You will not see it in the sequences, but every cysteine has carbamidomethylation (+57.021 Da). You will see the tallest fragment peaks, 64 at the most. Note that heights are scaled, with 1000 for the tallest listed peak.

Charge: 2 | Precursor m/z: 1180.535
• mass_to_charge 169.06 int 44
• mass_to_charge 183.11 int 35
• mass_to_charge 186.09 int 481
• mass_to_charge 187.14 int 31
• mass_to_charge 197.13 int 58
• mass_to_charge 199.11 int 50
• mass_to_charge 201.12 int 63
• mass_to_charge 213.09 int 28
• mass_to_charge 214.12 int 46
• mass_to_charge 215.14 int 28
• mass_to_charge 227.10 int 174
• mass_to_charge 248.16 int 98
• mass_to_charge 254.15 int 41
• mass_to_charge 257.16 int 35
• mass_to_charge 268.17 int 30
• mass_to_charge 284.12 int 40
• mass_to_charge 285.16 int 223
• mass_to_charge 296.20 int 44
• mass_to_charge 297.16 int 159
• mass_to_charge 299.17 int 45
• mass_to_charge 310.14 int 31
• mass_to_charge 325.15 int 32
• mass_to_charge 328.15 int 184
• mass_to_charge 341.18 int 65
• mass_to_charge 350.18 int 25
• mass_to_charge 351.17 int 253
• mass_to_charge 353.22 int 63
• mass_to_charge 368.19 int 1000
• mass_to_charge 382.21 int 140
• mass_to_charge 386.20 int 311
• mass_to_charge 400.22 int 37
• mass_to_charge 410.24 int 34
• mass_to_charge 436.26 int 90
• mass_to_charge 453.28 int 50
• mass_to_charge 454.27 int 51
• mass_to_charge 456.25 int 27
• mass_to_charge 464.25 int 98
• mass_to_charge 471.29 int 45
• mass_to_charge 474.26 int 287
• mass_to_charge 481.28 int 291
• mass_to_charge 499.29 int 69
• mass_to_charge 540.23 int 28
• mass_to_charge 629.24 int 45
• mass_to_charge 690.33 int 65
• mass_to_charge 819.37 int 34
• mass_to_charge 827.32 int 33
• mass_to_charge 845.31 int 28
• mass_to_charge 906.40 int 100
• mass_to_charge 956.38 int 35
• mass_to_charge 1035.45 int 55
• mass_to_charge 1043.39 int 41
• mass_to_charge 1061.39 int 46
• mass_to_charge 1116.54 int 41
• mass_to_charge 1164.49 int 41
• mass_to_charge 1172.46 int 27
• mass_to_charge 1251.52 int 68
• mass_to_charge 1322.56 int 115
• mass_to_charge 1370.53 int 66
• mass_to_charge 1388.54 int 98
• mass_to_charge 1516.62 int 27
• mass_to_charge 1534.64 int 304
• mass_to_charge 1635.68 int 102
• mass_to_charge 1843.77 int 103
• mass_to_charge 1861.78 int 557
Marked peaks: 248.16 y2 +TK | 474.26 y4 +PE | 690.33 y6 +SE | 819.37 y7 +E | 906.40 y8 +S | 1035.45 y9 +E | 1164.49 y10 +E | 1251.52 y11 +S | 1322.56 y12 +A | 1534.64 y14 +PD | 1635.68 y15 +T | 1861.78 y17 +PE | 186.09 b2 +AN | 285.16 b3 +V | 386.20 b4 +T | 499.29 b5 +I | 456.25 y4-H2O | 1516.62 y14-H2O | 1843.77 y17-H2O | 169.06 b2-NH3 | 368.19 b4-H2O | 481.28 b5-H2O | 257.16 a3 | 471.29 a5 | 183.11 VT-H2O internal | 187.14 TI-CO internal | 197.13 TI-H2O internal | 199.11 TP internal | 201.12 VT internal | 213.09 PD internal | 214.12 NV internal | 215.14 TI internal | 227.10 PE internal | 284.12 PDA internal | 310.14 PET-H2O internal | 328.15 PET internal | 540.23 PETPD internal | 629.24 PDASEE internal
Possible peptides: {"ANVTIPETPDASEESESEPETK": 0.99}
Modified residues: none | Formula: C97H154N24O44 | Theoretical neutral mass: 2359.0551 Da | Protein: Condensin complex subunit 3 isoform X1 (LOC118274883, A0A9R0DT66) | Taxon: Spodoptera frugiperda | Precursor neutral mass: 2359.055 Da

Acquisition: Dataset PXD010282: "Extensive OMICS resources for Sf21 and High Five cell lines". Organisms in this study: Spodoptera frugiperda and Trichoplusia ni. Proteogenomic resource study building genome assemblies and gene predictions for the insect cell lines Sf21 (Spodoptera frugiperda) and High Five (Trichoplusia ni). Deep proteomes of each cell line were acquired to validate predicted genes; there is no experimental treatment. Peptides were produced with trypsin as the protease. The software merged each recognised isotope cluster into one peak at charge 1.